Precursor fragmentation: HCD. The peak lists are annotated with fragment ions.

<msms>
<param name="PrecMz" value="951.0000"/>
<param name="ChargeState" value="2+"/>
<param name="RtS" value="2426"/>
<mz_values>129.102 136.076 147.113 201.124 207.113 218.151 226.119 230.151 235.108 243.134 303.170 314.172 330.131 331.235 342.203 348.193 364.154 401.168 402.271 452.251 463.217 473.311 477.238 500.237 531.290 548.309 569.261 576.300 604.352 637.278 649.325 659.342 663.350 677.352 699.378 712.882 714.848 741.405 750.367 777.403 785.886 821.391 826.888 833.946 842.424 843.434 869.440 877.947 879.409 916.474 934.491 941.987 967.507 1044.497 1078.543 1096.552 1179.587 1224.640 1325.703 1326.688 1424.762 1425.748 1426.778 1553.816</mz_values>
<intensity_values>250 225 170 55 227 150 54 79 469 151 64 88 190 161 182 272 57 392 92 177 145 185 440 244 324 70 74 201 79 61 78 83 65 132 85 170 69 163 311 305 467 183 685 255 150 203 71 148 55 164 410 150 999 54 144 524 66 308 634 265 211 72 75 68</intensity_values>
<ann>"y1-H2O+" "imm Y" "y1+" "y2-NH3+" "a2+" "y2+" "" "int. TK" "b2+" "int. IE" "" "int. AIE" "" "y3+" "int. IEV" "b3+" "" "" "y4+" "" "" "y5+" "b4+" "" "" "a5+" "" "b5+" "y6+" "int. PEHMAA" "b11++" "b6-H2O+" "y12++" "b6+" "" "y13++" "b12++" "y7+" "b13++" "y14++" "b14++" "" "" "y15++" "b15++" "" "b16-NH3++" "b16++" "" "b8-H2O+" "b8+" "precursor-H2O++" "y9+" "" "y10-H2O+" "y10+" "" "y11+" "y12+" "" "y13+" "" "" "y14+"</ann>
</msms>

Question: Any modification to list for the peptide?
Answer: Negative.

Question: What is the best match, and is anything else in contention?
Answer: YAIEVTKEPEHMAALAK
Est. probability: 0.99

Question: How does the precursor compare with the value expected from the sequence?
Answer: Since the calculated m/z is 950.9955, the error works out to +4.7 ppm.

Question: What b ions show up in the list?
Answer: b2, b3, b4, b5, b6, b8, b11, b12, b13, b14, b15 and b16.

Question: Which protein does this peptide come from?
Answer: C-Jun-amino-terminal kinase-interacting protein 1 (MAPK8IP1, Q9UQF2), residues 543 to 559.

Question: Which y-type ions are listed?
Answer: y1, y2, y3, y4, y5, y6, y7, y9, y10, y11, y12, y13, y14 and y15.